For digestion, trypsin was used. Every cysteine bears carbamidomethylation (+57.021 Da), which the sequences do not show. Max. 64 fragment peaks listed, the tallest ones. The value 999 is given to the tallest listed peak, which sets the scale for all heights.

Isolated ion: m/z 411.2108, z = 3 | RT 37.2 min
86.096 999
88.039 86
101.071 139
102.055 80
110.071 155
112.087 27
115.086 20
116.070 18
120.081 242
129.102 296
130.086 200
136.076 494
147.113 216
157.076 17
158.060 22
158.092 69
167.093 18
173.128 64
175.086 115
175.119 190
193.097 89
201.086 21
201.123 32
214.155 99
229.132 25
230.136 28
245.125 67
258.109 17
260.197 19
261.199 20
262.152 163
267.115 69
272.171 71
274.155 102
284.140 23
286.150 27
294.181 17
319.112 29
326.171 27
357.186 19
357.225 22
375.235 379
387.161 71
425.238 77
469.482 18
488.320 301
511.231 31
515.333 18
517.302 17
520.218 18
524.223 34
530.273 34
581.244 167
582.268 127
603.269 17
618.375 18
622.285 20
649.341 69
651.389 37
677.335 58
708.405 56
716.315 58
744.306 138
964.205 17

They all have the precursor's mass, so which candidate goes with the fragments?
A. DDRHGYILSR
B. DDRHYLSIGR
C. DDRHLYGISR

Which one? A, DDRHGYILSR. A count of matched b and y ions gives 10 for A, 4 for B and 6 for C.

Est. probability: 99%
Annotation: immonium L/I = 86.096, immonium Y = 136.076, y3 = 375.235, y4 = 488.320, y1 = 175.119, b5 = 581.244, y2 = 262.152, immonium H = 110.071, b6 = 744.306, a1 = 88.039, b3 = 387.161, y1-NH3 = 158.092, y2-NH3 = 245.125, int. LS-CO = 173.128, a6 = 716.315, y6 = 708.405, y5 = 651.389, b4 = 524.223, int. LS = 201.123, immonium R-NH3 = 112.087, y3-H2O = 357.225